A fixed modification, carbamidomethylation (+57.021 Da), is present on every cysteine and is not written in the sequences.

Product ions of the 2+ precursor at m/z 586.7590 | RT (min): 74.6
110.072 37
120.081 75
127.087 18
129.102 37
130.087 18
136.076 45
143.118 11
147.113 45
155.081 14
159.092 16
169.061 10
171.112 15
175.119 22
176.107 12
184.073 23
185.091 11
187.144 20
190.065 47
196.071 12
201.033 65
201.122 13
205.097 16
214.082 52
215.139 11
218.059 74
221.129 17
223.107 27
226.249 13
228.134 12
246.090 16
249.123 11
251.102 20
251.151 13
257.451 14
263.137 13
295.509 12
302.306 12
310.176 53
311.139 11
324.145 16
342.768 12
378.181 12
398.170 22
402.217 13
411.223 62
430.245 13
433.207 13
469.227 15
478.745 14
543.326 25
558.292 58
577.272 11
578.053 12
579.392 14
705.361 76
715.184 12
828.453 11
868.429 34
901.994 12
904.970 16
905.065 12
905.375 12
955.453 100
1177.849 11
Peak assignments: y1 +K at 147.113, y2 +Y at 310.176, y3 +T at 411.223, y4 +F at 558.292, y5 +F at 705.361, y6 +Y at 868.429, y7 +S at 955.453, b2 +GC at 218.059, y1-H2O at 129.102, y1-NH3 at 130.087, y7-H2O^2 at 469.227, a2 at 190.065, int FT-CO at 221.129, int SY-CO at 223.107, int FT at 249.123, int SY at 251.102, int YF at 311.139, int SYF at 398.170, imm F at 120.081, imm Y at 136.076
Putative peptide: GCSYFFTYK
Confidence: 99%
Alternatives: none in contention
Precursor mass error: +2.2 ppm
Intensity explained: 54%
Protein: Serine/threonine-protein phosphatase (A0A0F7SHP5)
Measured neutral mass: 1171.503 Da
Order not fixed by the main ion series: G1-C2

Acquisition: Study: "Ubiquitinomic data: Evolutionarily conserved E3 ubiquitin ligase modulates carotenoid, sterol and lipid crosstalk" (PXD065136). Source organism: Phaffia rhodozyma. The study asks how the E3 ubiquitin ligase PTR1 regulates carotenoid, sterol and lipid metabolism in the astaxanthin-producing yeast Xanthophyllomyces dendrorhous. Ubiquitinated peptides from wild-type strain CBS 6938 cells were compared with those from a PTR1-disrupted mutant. Proteins were proteolysed with trypsin. Fragmentation: HCD; instrument: Q Exactive HF-X.